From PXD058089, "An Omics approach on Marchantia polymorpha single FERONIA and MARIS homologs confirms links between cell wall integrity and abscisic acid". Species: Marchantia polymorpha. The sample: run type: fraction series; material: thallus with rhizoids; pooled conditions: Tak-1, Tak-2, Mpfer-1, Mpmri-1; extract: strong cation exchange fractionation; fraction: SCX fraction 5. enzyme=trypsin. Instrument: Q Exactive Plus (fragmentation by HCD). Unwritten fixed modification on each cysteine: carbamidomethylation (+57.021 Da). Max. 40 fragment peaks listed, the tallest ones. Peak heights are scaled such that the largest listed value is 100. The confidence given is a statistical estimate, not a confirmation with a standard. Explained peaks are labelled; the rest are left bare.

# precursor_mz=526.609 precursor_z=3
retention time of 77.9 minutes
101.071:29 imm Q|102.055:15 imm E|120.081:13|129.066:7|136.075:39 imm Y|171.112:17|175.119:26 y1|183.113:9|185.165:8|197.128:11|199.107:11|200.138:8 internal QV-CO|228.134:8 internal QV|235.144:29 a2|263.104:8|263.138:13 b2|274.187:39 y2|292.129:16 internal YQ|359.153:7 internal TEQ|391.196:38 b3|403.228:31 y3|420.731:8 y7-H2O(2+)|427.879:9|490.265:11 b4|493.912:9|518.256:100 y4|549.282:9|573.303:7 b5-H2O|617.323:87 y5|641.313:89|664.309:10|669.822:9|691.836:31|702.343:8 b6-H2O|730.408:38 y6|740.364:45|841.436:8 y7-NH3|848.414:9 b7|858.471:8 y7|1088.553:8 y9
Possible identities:
1. VYQVTEQLVDEVR (0.99)
PTMs: none
Elemental formula: C69H112N18O24
Bonds covered: 10 of 12
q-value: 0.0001
Order taken from the database: V1-Y2, T5-E6